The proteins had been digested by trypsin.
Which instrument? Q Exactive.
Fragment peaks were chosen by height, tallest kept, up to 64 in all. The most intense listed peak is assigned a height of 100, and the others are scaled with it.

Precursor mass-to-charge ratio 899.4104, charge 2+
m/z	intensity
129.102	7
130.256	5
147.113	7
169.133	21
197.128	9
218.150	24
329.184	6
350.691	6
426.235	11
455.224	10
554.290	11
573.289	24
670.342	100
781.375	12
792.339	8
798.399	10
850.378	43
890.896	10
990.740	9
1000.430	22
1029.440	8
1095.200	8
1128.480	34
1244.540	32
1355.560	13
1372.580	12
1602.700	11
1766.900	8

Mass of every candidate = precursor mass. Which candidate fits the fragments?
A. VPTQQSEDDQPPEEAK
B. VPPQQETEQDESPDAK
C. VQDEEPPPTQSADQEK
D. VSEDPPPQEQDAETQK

Answer: A (VPTQQSEDDQPPEEAK). Number of matched b and y ions: 12 for A, 3 for B, 1 for C and 2 for D.

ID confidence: high, 99%
Explained peaks: y1-H2O = 129.102; y1 = 147.113; a2 = 169.133; b2 = 197.128; y2 = 218.150; y3-H2O = 329.184; b4 = 426.235; internal PTQQ = 455.224; b5 = 554.290; y5 = 573.289; y6 = 670.342; y7-NH3 = 781.375; y14-H2O 2+ = 792.339; y7 = 798.399; precursor-NH3 2+ = 890.896; b9 = 1000.430; b10 = 1128.480; y11 = 1244.540; y12-NH3 = 1355.560; y12 = 1372.580